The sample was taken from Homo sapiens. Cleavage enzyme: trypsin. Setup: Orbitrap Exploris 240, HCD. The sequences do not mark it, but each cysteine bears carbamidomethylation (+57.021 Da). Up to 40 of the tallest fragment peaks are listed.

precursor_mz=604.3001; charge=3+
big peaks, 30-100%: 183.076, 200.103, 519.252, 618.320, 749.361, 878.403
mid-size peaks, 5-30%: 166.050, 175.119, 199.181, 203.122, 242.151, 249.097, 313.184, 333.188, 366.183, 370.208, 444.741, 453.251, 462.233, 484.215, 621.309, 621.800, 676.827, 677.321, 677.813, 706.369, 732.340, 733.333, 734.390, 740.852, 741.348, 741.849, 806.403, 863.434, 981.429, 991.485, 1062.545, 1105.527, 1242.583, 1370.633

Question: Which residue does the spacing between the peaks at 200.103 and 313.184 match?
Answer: A residue mass of 113.084, that of leucine or isoleucine (L/I), matches the observed gap of 113.081.

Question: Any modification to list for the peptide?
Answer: None.

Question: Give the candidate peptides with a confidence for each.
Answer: AQLQQHNLEMVGEGTR
Assignment confidence: very strong

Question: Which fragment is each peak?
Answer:
175.119	y1
183.076	b2-NH3
200.103	b2
242.151	QL internal
313.184	b3
333.188	y3
366.183	y7-H2O²⁺
370.208	QLQ internal
462.233	y4
519.252	y5
618.320	y6
621.800	y11²⁺
676.827	y12-H2O²⁺
677.321	y12-NH3²⁺
706.369	b6
732.340	y7-NH3
740.852	y13-H2O²⁺
741.348	y13-NH3²⁺
741.849	y13-NH3²⁺+i
749.361	y7
806.403	y14²⁺
878.403	y8
991.485	y9
1062.545	b9
1105.527	y10
1242.583	y11
1370.633	y12

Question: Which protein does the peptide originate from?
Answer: Upstream stimulatory factor 2 (USF2, Q15853), residues 330 to 345.

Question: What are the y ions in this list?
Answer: y1, y3, y4, y5, y6, y7, y8, y9, y10, y11, y12 and y14.

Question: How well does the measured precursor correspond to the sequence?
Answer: Calculation gives m/z 604.3003, hence an error of -0.4 ppm.